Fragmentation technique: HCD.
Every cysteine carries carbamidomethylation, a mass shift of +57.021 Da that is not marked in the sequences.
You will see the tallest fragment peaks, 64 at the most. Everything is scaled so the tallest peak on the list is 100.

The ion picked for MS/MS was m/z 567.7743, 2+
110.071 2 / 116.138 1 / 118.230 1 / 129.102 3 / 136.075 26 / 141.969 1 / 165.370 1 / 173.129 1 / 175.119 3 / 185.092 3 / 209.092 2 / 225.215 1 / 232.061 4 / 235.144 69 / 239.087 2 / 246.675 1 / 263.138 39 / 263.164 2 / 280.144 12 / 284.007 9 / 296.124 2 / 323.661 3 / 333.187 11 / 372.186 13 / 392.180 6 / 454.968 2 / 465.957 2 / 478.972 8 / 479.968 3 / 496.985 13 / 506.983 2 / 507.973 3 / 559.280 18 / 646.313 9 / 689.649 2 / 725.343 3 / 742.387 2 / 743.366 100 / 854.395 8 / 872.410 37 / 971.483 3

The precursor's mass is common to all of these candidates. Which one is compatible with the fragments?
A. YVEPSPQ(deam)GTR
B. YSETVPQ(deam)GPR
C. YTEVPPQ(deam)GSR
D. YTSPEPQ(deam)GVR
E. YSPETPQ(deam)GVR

Answer: A
The b and y ion matches total 12 for A, 2 for B, 2 for C, 2 for D and 2 for E.

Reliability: 0.99
Peak labels: immonium Y (136.08), y1 (175.12), int(PS) (185.09), a2 (235.14), b2 (263.14), y5 2+ (280.14), y6 2+ (323.66), y3 (333.19), y7 2+ (372.19), b3 (392.18), y5 (559.28), y6 (646.31), y7 (743.37), y8-H2O (854.40), y8 (872.41), y9 (971.48)